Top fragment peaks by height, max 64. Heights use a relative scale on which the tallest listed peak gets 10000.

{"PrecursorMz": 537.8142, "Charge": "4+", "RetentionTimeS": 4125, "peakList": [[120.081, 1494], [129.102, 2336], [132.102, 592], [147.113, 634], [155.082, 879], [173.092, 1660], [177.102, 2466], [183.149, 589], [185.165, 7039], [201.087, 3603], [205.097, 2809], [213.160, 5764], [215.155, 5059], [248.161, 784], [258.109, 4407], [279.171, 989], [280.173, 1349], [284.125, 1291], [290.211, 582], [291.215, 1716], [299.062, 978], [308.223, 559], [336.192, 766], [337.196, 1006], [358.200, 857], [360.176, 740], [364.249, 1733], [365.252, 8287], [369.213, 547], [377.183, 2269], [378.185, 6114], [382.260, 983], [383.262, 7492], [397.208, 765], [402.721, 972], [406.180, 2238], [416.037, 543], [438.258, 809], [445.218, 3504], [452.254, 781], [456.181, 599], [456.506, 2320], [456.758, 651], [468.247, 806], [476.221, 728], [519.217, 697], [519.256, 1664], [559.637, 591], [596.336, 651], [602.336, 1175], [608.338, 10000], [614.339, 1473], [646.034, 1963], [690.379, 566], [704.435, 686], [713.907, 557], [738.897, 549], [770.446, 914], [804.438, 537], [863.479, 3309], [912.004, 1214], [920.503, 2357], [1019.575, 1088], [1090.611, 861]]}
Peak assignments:
- y1, 147.113
- y2, 248.161
- y7, 704.435
- y9, 920.503
- y10, 1019.575
- y11, 1090.611
- y12 2+, 614.339
- y14 2+, 713.907
- y15 2+, 770.446
- y17 2+, 863.479
- y18 2+, 912.004
- y18 3+, 608.338
- y18 4+, 456.506
- y19 3+, 646.034
- b2, 213.160
- y1-H2O, 129.102
- a2, 185.165
- internal PGE, 284.125
- internal AKH, 337.196
- internal LPGE, 397.208
- internal PGELA, 468.247
- internal PGELAK, 596.336
- y18 4+ isotope, 456.758
Leading candidate: LVLPGELAKHAVSEGTKAVTK
Probability correct: 0.99
Mods: none; Formula: C96H166N26O29; Backbone bonds with an ion: 12 of 20; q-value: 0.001; Neutral mass: 2147.228 Da

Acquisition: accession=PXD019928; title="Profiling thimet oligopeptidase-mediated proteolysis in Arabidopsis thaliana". The sample derives from Arabidopsis thaliana. The digest was prepared with trypsin. The measurements were made on Q Exactive HF-X.